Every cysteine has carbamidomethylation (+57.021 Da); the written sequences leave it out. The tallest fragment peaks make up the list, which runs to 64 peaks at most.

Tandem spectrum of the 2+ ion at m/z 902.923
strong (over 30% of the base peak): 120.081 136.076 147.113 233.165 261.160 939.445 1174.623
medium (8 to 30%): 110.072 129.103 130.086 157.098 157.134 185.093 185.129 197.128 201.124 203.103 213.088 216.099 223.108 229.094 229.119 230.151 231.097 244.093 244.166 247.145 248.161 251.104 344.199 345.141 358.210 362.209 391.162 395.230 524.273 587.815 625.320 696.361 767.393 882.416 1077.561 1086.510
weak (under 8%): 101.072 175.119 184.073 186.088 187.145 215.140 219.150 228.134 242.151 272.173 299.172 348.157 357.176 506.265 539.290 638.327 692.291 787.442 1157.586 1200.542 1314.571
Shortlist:
  FLTENNFGDAATEFTK (confident)
Modifications: none | Chemical formula: C81H117N19O28 | Monoisotopic mass: 1803.8315 Da | From protein: Srp40 C-terminal domain-containing protein (NCU04047, Q7RZG9)
Peaks accounted for: 120.081 immonium F; 129.103 y1-H2O; 130.086 y1-NH3; 147.113 y1; 187.145 int(LT-CO); 197.128 int(LT-H2O); 203.103 int(TE-CO); 213.088 int(TE-H2O); 215.140 int(LT); 216.099 int(EN-CO); 229.094 int(NN); 230.151 y2-H2O; 231.097 int(TE); 233.165 a2; 244.093 int(EN); 248.161 y2; 261.160 b2; 344.199 b3-H2O; 345.141 int(TEN); 362.209 b3; 391.162 int(FGDA); 395.230 y3; 506.265 y4-H2O; 524.273 y4; 625.320 y5; 696.361 y6; 767.393 y7; 882.416 y8; 939.445 y9; 1086.510 y10; 1200.542 y11

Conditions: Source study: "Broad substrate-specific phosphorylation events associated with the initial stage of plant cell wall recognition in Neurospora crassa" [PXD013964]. organism=Neurospora crassa. Proteins were cut into peptides with trypsin. Spectra were acquired on Q Exactive.